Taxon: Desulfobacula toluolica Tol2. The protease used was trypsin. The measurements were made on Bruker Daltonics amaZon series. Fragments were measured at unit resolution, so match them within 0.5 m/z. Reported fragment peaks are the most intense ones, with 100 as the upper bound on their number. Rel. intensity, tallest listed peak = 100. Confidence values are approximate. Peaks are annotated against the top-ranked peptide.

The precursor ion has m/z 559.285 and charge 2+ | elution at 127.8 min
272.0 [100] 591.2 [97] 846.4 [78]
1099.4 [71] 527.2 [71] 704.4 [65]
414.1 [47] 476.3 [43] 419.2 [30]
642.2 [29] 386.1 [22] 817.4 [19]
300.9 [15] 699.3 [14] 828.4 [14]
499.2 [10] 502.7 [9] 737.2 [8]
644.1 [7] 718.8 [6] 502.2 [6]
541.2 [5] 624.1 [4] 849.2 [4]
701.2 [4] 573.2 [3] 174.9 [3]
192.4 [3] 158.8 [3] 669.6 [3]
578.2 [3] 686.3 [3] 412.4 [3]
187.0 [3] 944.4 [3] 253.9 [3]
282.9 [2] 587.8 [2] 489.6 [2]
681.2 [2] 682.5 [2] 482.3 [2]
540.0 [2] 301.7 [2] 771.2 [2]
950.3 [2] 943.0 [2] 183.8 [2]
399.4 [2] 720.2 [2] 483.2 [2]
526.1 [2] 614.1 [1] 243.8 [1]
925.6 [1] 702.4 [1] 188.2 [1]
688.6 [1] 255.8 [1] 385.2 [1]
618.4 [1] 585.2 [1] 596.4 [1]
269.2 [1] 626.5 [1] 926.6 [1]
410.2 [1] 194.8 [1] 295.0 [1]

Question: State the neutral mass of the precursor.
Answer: By the relation M = (m/z − 1.00728) × 2, M is 1116.555 Da.

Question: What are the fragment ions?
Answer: y2 at 272.0, y3 at 419.2, y4 at 476.3, y5 at 591.2, y6 at 704.4, y7 at 817.4, y8++ at 502.7, b3 at 300.9, b4 at 414.1, b5 at 527.2, b6 at 642.2, b7 at 699.3, b8 at 846.4, y5-H2O at 573.2, y6-H2O at 686.3, b3-H2O at 282.9, b6-H2O at 624.1, b7-H2O at 681.2, b8-H2O at 828.4, a4 at 386.1, a5 at 499.2

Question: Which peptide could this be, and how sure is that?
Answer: GGWLLDGFPR - 99%

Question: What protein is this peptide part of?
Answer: Adenylate kinase (adk, K0NFQ6), residues 79 to 88.

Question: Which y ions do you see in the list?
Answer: y2, y3, y4, y5, y6, y7 and y8.